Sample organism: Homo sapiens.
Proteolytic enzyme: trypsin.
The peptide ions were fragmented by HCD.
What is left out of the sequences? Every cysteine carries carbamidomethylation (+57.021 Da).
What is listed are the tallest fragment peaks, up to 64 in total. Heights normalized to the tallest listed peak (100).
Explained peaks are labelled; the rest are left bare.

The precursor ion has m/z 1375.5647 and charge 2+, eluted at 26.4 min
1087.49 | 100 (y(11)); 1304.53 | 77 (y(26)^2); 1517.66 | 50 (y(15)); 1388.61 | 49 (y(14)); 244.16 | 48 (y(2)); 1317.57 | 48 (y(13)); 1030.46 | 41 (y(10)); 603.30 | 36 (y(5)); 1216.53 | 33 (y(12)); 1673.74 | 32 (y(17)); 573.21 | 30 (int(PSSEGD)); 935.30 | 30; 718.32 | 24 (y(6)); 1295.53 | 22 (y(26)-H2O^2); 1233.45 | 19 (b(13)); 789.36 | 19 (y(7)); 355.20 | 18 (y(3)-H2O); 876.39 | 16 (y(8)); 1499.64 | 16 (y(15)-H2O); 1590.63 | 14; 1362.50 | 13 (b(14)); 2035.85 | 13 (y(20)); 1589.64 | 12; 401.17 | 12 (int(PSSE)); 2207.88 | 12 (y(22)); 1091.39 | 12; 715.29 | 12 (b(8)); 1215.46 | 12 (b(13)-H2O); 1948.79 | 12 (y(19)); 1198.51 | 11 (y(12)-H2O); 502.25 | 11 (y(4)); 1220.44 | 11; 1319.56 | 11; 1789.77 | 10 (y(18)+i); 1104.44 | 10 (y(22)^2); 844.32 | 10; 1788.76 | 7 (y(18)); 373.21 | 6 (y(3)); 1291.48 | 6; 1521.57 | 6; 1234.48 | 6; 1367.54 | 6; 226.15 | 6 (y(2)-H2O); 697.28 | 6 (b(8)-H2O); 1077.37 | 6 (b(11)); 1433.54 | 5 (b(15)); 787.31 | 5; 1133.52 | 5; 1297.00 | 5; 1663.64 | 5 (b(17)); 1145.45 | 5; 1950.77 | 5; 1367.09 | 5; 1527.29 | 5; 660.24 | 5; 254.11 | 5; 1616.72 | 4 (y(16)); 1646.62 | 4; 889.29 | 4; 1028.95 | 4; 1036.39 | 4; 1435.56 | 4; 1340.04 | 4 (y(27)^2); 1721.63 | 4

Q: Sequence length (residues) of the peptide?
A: 28 residues long.

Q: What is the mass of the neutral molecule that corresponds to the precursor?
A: Taking the proton mass 1.00728 off the m/z and then multiplying by 2 gives 2749.115 Da.

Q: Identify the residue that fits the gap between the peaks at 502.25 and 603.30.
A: A gap of 101.05 fits threonine (T), residue mass 101.05.

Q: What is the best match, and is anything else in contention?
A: AAPSSEGDSCDGVEATEGPGSADTEEPK [0.99]

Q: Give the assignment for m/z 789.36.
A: m/z 789.36: y(7), the last 7 residues (ADTEEPK), charge 1+.

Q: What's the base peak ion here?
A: m/z 1087.49 is identified as y(11), representing the last 11 residues (GPGSADTEEPK), charge 1+.